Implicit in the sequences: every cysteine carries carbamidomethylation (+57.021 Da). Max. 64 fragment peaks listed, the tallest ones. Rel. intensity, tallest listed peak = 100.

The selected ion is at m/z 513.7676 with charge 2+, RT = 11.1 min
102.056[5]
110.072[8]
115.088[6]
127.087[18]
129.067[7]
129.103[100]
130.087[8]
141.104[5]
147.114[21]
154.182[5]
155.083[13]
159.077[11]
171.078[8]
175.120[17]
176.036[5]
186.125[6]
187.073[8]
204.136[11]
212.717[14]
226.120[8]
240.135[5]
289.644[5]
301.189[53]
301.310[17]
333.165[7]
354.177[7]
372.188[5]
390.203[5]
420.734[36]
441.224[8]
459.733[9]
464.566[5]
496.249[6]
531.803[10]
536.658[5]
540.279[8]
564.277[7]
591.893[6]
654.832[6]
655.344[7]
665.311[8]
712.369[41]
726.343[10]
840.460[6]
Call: GEKGPEGAPGK, probability 0.99
Modifications: none
Chemical formula: C43H71N13O16
Error: +6.3 ppm
Explained intensity: 69%
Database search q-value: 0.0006
Protein's organism: Homo sapiens
Observed mass: 1025.521 Da
Assigned peaks:
129.103 y1-H2O
301.189 y3
712.369 y8
420.734 y9(2+)
147.114 y1
127.087 int(GP-CO)
155.083 int(GP)
204.136 y2
159.077 a2
726.343 b8
187.073 b2
226.120 b5-H2O(2+)
540.279 y6-H2O
130.087 y1-NH3
354.177 b4-H2O
655.344 y7
129.067 int(GA)
840.460 y9
186.125 y2-H2O
372.188 b4
102.056 immonium E

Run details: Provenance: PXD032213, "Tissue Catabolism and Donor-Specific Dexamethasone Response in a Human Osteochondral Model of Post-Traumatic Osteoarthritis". Organism: Homo sapiens. An ex vivo human osteochondral explant model of post-traumatic osteoarthritis was used to study how injury plus inflammatory cytokines, with or without dexamethasone, affect cartilage and bone catabolism, and to find biomarkers of disease and drug response. Explants from several donors were left untreated, given dexamethasone, injured and exposed to TNF-alpha/IL-6/sIL-6R, or injured plus cytokines plus dexamethasone for 21 days. Pooled culture medium and cartilage tissue were analysed by label-free proteomics. Recorded for this sample: material: explant culture medium; clinical group: normal (Collins grade 0-1); treatment: mechanical injury + TNF-alpha/IL-6/sIL-6R; dose: 60% strain impact; 25 ng/mL TNF-alpha + 50 ng/mL IL-6 + 250 ng/mL sIL-6R; time: pooled medium days 3-21; medium: low-glucose phenol red-free DMEM. Proteins were proteolysed with trypsin. How were the spectra acquired? On Q Exactive HF-X, using HCD.